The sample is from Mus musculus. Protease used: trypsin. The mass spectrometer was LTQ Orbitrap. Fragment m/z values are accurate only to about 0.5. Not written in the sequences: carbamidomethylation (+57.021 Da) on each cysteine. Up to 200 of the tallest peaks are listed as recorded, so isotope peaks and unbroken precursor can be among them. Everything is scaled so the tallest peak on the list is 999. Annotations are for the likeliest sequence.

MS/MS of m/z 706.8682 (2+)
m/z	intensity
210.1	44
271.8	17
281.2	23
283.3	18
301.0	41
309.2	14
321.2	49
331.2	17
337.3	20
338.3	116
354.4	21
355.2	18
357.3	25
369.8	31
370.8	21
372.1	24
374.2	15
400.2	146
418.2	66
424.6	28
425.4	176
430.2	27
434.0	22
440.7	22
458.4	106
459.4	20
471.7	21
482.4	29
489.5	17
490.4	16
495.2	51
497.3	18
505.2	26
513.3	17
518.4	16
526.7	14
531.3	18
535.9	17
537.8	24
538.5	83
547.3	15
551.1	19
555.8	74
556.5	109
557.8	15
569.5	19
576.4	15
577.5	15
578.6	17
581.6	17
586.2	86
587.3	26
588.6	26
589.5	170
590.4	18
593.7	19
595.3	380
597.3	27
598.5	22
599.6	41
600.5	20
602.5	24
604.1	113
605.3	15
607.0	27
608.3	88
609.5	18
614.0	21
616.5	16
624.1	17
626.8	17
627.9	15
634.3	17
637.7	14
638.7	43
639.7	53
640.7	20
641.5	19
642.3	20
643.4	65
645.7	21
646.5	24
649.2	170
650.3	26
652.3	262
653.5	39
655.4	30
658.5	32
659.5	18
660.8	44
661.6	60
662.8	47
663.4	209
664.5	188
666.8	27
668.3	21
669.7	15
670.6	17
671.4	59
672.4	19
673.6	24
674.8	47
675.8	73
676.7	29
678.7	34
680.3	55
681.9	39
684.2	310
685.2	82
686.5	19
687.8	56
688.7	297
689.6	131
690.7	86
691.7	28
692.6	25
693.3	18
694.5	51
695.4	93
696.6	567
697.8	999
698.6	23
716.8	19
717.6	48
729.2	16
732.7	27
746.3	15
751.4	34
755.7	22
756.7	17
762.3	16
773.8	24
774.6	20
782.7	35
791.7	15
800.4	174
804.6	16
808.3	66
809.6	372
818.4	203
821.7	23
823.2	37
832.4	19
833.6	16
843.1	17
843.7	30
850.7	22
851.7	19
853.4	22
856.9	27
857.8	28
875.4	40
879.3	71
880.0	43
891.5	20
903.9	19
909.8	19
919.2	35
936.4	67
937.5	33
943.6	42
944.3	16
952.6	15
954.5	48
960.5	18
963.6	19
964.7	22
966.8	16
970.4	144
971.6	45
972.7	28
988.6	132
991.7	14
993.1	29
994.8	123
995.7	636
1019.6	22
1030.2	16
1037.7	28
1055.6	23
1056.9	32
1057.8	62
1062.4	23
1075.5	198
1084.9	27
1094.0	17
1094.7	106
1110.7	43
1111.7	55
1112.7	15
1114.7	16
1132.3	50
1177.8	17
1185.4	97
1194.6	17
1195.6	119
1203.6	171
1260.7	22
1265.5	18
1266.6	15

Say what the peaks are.
210.1 -> y2, 281.2 -> y3, 338.3 -> y4, 400.2 -> b4-18, 418.2 -> b4, 425.4 -> y5, 538.5 -> y6, 586.2 -> b5-18, 587.3 -> b5-18 13C, 589.5 -> y12-18^2+, 595.3 -> y7, 604.1 -> b5, 605.3 -> b5 13C, 696.6 -> y8, 697.8 -> p-18^2+, 800.4 -> b7-18, 809.6 -> y9, 818.4 -> b7, 875.4 -> b8, 970.4 -> b9-18, 971.6 -> b9-18 13C, 988.6 -> b9, 995.7 -> y10, 1075.5 -> b10, 1094.7 -> y11, 1195.6 -> y12, 1203.6 -> b12, 1260.7 -> b13

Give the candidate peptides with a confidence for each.
GCTVWLTGLSGAGK(+6.02)
Match confidence: 0.99
Runners-up: -

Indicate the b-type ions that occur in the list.
b4, b5, b7, b8, b9, b10, b12 and b13.

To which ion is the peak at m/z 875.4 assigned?
The peak at m/z 875.4 belongs to b8, i.e. the first 8 residues (GCTVWLTG), charge 1+.

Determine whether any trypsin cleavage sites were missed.
There are none.

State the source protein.
Bifunctional 3'-phosphoadenosine 5'-phosphosulfate synthase 1 (Papss1, Q60967), residues 52 to 65; number of other genes with the same peptide: 1.